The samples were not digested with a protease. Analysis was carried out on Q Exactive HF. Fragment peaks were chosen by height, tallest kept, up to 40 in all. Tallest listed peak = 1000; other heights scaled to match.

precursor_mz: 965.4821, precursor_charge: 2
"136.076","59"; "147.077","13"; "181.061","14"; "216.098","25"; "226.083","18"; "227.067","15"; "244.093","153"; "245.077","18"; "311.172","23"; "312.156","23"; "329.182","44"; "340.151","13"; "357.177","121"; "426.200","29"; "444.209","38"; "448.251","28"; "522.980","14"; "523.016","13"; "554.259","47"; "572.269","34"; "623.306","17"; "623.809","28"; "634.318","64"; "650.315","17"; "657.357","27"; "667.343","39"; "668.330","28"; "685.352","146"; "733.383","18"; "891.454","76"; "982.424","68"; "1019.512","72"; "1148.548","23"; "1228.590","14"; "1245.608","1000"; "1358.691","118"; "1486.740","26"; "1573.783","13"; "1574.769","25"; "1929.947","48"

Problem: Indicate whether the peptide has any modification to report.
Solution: No, none to report.

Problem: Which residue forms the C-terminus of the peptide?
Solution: Arginine, symbol R.

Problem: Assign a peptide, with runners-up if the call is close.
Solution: DQLSQLPEGASAVGESSVR, high

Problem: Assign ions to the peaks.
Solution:
216.098  a2
226.083  b2-H2O
227.067  b2-NH3
244.093  b2
329.182  a3
340.151  b3-NH3
357.177  b3
426.200  b4-H2O
444.209  b4
448.251  y4
554.259  b5-H2O
572.269  b5
623.306  y13++
634.318  y6
657.357  a6
667.343  b6-H2O
668.330  b6-NH3
685.352  b6
733.383  y7
891.454  y9
1019.512  y11
1148.548  y12
1228.590  y13-NH3
1245.608  y13
1358.691  y14
1486.740  y15
1573.783  y16
1929.947  precursor

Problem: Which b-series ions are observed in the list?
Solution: b2, b3, b4, b5 and b6.

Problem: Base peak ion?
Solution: The peak at m/z 1245.608 belongs to y13, i.e. the last 13 residues (PEGASAVGESSVR), charge 1+.

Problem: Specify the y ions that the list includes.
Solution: y4, y6, y7, y9, y11, y12, y13, y14, y15 and y16.